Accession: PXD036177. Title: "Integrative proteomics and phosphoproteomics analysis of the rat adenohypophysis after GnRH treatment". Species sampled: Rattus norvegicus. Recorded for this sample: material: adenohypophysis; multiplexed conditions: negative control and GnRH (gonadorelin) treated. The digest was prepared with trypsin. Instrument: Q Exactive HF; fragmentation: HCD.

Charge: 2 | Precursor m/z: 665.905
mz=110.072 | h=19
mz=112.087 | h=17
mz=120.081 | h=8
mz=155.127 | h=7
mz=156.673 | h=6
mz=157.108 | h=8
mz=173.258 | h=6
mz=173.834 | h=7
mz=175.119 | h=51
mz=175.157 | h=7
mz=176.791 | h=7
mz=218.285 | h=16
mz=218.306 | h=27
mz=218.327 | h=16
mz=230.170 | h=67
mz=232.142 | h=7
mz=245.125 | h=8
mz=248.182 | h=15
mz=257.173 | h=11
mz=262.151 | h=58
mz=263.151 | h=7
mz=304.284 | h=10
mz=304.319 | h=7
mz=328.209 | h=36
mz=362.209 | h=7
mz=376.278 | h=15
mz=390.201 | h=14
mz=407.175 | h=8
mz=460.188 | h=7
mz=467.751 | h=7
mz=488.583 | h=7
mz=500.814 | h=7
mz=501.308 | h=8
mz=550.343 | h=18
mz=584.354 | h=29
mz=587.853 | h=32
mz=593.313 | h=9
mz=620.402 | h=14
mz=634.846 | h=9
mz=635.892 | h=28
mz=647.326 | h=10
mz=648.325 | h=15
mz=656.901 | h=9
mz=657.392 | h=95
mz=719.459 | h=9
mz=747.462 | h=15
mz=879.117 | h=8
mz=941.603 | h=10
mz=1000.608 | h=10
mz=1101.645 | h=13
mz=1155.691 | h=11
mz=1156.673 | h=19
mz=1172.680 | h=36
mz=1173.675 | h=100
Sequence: (tmt)-C(cam)K(tmt)PGVVGR (prob. 0.95)
Modifications: a TMT 6/10/11-plex tag on the N-terminus, carbamidomethylation on C1 and a TMT 6/10/11-plex tag on K2 | Formula: C52[13C]8H105N15[15N]2O14S | Cleavages seen: 5 of 7 | Organism: Rattus norvegicus | Neutral mass: 1329.795 Da
Annotation:
ion	m/z
precursor-NH3++	657.39
cleaved tag	230.17
y1	175.12
y6	584.35
b6++	550.34
immonium R-NH3	112.09
b2	747.46
b1	390.20
y7	941.60
b5	1000.61
precursor-H2O++	656.90
a2	719.46
y1-H2O	157.11
b5++	500.81
y2	232.14
a1	362.21